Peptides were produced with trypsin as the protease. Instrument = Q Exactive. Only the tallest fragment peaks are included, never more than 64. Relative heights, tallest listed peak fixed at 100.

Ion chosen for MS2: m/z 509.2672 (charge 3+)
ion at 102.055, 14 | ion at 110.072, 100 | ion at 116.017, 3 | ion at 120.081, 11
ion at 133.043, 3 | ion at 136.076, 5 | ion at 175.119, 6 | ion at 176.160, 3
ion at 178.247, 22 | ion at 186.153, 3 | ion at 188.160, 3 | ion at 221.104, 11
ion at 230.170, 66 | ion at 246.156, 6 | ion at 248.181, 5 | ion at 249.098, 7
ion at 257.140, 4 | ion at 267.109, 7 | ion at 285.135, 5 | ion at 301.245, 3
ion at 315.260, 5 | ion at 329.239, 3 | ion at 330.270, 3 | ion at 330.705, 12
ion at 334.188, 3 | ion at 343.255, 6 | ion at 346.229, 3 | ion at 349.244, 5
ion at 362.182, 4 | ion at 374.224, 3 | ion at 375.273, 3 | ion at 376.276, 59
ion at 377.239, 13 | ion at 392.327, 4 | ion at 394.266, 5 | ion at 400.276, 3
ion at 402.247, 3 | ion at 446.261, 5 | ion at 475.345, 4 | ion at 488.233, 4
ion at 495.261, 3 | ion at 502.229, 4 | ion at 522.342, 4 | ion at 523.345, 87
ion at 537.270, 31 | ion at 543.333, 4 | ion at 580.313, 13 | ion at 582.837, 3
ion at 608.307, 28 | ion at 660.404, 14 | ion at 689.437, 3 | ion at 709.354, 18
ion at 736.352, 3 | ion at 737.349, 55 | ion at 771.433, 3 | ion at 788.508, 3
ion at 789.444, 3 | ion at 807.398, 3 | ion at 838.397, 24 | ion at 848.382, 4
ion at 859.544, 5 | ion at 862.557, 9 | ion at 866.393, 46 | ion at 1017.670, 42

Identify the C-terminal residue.
K, lysine.

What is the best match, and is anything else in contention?
(tmt)-FC(cam)AEEHFK(tmt) (high, 99%)

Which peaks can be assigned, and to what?
- 102.06: Imm-E
- 110.07: Imm-H
- 120.08: Imm-F
- 133.04: Imm-C(cam)
- 230.17: whole tag
- 249.10: internal-EH-H2O
- 257.14: internal-HF-CO
- 267.11: internal-EH
- 285.14: internal-HF
- 330.71: y(3)(2+)
- 349.24: a(1)
- 376.28: y(1)
- 377.24: b(1)
- 502.23: b(6)(2+)
- 523.35: y(2)
- 537.27: b(2)
- 580.31: a(3)
- 608.31: b(3)
- 660.40: y(3)
- 709.35: a(4)
- 737.35: b(4)
- 771.43: y(4)-H2O
- 789.44: y(4)
- 838.40: a(5)
- 848.38: b(5)-H2O
- 866.39: b(5)